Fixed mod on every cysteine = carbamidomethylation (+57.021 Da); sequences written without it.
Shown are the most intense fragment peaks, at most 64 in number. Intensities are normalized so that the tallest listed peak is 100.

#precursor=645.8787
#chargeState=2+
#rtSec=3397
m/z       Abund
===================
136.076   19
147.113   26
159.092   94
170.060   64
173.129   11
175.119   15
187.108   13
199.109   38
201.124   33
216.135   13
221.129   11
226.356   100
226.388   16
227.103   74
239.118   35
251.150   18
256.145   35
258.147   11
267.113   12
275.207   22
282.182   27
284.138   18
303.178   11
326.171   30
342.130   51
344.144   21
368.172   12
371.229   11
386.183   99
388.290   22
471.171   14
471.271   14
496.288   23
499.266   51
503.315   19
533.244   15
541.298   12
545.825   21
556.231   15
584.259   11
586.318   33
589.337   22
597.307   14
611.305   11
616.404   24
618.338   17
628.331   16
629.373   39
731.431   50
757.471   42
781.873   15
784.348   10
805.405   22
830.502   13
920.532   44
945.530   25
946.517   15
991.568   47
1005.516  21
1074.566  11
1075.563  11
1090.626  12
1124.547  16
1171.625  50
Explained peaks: 175.119 = y1, 303.178 = y3, 629.373 = y6, 757.471 = y7, 920.532 = y8, 991.568 = y9, 496.288 = y9^2, 1090.626 = y10, 545.825 = y10^2, 589.337 = y11^2, 201.124 = b2, 371.229 = b4, 282.182 = b3-18, 173.129 = a2, 258.147 = internal SVA, 136.076 = imm Y
Proposed peptide: LSVAYKNVIGAR
Reliability: 99%
Next best: -
Modified residues: none
Molecular formula: C58H99N17O16
Calculated monoisotopic mass: 1289.7456 Da
Precursor mass error: -2.1 ppm
Explained intensity: 22%
Backbone bonds with an ion: 8 of 11
Protein: 14-3-3 protein epsilon (YWHAE, P62258)
Position in protein: 45-56
Observed mass: 1289.743 Da
Order not fixed by the main ion series: N7-I9, G10-A11

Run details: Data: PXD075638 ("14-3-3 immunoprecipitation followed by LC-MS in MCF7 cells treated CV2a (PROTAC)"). The sample under study is from Homo sapiens. Enzyme used for proteolysis: trypsin. Spectra were recorded on Orbitrap Exploris 480 using HCD fragmentation.